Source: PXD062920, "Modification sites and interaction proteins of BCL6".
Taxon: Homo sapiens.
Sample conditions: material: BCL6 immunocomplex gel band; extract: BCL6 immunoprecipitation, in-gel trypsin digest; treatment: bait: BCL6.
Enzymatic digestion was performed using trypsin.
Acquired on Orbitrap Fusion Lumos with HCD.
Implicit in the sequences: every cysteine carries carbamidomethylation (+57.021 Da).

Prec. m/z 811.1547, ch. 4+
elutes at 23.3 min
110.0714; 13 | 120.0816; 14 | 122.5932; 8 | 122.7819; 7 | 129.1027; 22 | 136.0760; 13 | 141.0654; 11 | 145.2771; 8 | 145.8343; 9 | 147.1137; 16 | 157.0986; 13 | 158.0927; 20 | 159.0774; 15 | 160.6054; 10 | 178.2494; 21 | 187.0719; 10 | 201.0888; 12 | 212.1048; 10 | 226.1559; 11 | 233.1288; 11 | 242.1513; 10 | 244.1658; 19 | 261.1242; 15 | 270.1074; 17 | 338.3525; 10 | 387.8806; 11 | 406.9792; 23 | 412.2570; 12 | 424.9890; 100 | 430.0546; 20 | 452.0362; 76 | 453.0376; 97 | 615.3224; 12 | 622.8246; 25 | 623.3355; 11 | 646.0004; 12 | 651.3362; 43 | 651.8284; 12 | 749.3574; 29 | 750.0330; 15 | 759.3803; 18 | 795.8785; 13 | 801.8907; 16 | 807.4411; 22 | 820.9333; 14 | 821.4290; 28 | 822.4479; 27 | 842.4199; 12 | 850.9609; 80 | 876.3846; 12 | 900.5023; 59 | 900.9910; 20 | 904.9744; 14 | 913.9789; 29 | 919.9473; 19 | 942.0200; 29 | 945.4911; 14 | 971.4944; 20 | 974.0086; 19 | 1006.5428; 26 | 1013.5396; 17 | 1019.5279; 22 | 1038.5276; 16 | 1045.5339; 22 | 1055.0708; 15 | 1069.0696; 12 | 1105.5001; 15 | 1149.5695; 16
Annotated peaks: 147.1137 is y1 +K, 244.1658 is y2 +P, 945.4911 is y8, 1105.5001 is y9 +C, 159.0774 is b2 +SA, 158.0927 is b3 2+ +R, 820.9333 is b15 2+, 913.9789 is b17 2+ +VS, 1019.5279 is b19 2+ +PN, 1069.0696 is b20 2+ +V, 129.1027 is y1-H2O, 226.1559 is y2-H2O, 157.0986 is y3-H2O 2+, 141.0654 is b2-H2O, 904.9744 is b17-H2O 2+, 110.0714 is H immonium, 136.0760 is Y immonium
What it could be: {"SARPVPGEYSRPTLEVSPNVCHSNIYSPK": "90%"}
Modifications: only the fixed ones | Formula: C141H221N41O45S | Monoisotopic mass: 3240.5986 Da | Precursor error: -2.7 ppm | Matched intensity: 19% | Source protein: B-cell lymphoma 6 protein (BCL6, P41182) | Protein positions: 234-262 | Species: Homo sapiens | Observed mass: 3240.590 Da | Residues whose order the peaks leave open: S1-A2, P4-E15, V16-S17, P18-N19, H22-S27